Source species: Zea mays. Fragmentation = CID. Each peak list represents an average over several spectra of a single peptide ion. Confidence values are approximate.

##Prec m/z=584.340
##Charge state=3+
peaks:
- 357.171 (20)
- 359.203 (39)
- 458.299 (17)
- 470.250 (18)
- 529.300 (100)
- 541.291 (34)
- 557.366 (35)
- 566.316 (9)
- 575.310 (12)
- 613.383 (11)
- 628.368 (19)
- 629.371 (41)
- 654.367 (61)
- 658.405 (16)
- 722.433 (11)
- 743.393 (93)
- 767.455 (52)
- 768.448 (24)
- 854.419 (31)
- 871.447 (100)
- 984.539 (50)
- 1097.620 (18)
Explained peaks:
- y8+, 871.447
- y5+, 529.300
- y7+, 743.393
- b7+, 654.367
- b8+, 767.455
- y9+, 984.539
- y3+, 359.203
- b6+, 541.291
- y8-NH3+, 854.419
- b8+ iso1, 768.448
- b4+, 357.171
- y6+, 628.368
- internal-IIQD, 470.250
- y10+, 1097.620
Candidates:
  GLGEAIIIIQDVGLSPR: very strong, 98%
PTMs: none
Chemical formula: C78H135N21O24
Calculated mass: 1749.9989 Da
Matched intensity: 81%